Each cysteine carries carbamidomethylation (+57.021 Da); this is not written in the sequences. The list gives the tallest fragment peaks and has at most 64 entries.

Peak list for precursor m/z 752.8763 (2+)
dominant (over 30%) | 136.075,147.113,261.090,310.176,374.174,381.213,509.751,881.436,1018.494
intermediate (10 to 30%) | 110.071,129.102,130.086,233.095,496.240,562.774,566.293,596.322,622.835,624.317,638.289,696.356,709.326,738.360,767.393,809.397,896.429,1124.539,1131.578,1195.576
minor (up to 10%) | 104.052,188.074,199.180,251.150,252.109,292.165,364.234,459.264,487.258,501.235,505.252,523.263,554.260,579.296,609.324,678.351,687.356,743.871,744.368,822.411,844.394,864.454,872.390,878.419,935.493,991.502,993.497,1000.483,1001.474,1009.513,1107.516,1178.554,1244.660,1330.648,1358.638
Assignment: MELLHNASIDAYK
How sure: 99%
Close rivals: none found
Modified residues: none | Chemical formula: C66H105N17O21S | Precursor error: -0.7 ppm | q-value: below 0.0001 | Neutral mass: 1503.738 Da
Ion assignments:
y1 147.11
y2 310.18
y3 381.21
y4 496.24
y5 609.32
y6 696.36
y7 767.39
y8 881.44
y9 1018.49
y9(2+) 509.75
y10 1131.58
y10(2+) 566.29
y11 1244.66
y11(2+) 622.84
y12(2+) 687.36
b2 261.09
b3 374.17
b4 487.26
b5 624.32
b6 738.36
b7 809.40
b8 896.43
b9 1009.51
b10 1124.54
b10(2+) 562.77
b11 1195.58
b12 1358.64
y1-18 129.10
y1-17 130.09
y2-18 292.17
y6-18 678.35
y9-18 1000.48
y9-17 1001.47
y9-17(2+) 501.24
b8-18 878.42
b9-18 991.50
b10-17 1107.52
b10-17(2+) 554.26
b11-17 1178.55
a2 233.10
a4 459.26
a5 596.32
a12 1330.65
precursor-18(2+) 743.87
precursor-17(2+) 744.37
internal LH 251.15
internal HN 252.11
internal LLH 364.23
imm(M) 104.05
imm(H) 110.07
imm(Y) 136.08

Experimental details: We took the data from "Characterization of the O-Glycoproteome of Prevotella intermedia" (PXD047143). The origin of the sample is Prevotella intermedia ATCC 25611 = DSM 20706. enzyme=trypsin. Run on Orbitrap Fusion Lumos.